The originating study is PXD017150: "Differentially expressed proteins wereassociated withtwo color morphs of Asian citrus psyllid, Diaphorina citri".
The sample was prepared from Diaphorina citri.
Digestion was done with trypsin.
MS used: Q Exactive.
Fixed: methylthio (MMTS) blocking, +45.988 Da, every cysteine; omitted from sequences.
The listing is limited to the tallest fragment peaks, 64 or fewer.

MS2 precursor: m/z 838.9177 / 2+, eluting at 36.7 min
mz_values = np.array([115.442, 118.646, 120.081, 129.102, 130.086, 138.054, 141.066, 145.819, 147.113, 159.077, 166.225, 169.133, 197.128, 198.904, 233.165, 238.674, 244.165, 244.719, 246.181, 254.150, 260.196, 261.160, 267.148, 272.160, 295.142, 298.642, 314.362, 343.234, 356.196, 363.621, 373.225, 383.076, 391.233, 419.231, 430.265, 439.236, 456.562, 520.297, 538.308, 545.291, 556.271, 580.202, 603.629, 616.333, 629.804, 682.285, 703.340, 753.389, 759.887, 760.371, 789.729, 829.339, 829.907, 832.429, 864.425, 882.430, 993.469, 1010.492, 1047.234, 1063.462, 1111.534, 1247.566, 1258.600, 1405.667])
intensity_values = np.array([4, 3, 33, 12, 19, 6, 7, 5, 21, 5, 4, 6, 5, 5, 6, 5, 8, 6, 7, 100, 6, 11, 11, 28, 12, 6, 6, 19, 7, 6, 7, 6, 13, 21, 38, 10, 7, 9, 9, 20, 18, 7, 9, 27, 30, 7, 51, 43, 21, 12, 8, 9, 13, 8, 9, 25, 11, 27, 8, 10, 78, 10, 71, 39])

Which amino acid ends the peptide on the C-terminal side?
K, lysine.

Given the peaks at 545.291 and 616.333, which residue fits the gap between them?
Delta = 71.042; match: alanine (A) (residue mass 71.037).

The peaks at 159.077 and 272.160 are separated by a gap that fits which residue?
Gap of 113.083 observed, consistent with residue mass 113.084 for leucine or isoleucine (L/I).

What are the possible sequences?
GTIFFTQEHADSPVK
Conf.: secure

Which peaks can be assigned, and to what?
120.08  Imm-F
129.10  y1-18
130.09  y1-17
141.07  b2-18
147.11  y1
159.08  b2
169.13  internal-PV-28
197.13  internal-PV
233.17  internal-IF-28
244.17  a3
246.18  y2
254.15  b3-18
261.16  internal-IF
267.15  internal-FF-28
272.16  b3
295.14  internal-FF
343.23  y3
391.23  a4
419.23  b4
430.27  y4
545.29  y5
556.27  y10^2+
616.33  y6
629.80  y11^2+
703.34  y12^2+
753.39  y7
759.89  y13^2+
829.91  precursor-18^2+
864.43  y8-18
882.43  y8
993.47  y9-17
1010.49  y9
1111.53  y10
1247.57  b11
1258.60  y11
1405.67  y12

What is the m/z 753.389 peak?
m/z 753.389: y7, the last 7 residues (HADSPVK), charge 1+.

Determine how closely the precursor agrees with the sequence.
Referenced to the computed m/z of 838.9176, the error is +0.2 ppm.

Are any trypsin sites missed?
None present.